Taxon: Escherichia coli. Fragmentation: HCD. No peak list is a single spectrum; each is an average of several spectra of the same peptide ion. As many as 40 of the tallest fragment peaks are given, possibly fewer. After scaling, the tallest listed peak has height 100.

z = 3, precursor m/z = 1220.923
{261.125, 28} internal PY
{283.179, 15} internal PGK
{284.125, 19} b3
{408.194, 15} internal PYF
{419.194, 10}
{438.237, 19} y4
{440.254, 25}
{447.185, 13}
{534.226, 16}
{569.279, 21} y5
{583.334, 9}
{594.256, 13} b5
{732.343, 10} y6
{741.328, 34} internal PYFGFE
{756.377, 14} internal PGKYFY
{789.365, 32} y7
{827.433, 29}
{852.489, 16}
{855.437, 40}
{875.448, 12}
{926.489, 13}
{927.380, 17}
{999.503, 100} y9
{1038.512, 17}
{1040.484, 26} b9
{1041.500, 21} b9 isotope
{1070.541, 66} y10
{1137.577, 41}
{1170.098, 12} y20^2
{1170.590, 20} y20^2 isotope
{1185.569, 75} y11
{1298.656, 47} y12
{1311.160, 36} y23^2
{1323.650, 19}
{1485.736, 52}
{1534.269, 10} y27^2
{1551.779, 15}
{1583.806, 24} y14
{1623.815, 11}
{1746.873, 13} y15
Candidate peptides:
1) DAPYFGFEIPNAPGKYFYVWLDAPIGYMGSFK (confidence 99%)
Modifications: none; Share of listed intensity explained: 66%; Protein's organism: Escherichia coli